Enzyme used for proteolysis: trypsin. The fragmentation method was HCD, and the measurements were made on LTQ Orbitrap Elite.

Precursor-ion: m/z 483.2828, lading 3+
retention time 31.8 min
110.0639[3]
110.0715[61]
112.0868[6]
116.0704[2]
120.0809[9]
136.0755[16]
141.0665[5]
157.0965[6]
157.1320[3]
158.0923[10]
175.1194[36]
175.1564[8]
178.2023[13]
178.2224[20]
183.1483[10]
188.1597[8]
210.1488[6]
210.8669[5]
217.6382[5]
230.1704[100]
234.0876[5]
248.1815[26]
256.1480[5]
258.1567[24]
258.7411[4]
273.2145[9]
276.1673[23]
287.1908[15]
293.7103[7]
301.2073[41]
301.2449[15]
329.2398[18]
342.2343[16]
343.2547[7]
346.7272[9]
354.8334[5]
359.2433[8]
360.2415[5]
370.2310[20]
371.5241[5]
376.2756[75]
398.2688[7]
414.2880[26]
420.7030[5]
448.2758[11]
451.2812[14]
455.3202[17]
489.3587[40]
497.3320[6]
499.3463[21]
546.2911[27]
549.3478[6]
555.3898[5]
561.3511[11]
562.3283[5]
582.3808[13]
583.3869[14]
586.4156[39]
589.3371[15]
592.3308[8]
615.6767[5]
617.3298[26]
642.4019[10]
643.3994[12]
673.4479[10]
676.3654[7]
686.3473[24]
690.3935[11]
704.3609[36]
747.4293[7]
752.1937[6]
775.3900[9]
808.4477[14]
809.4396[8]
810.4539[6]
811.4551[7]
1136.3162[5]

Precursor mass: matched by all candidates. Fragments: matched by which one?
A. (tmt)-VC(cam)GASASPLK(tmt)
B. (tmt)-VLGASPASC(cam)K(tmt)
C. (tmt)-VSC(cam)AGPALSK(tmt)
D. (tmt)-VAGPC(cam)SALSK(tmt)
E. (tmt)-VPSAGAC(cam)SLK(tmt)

Choice A ((tmt)-VC(cam)GASASPLK(tmt)). Matches among the b and y ions: 10 for A, 3 for B, 3 for C, 2 for D and 3 for E.

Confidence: high, 99%
Explained peaks: 376.2756 = y1 | 489.3587 = y2 | 586.4156 = y3 | 293.7103 = y3 2+ | 673.4479 = y4 | 329.2398 = b1 | 546.2911 = b3 | 617.3298 = b4 | 704.3609 = b5 | 775.3900 = b6 | 686.3473 = b5-H2O | 301.2449 = a1 | 589.3371 = a4 | 676.3654 = a5 | 230.1704 = intact tag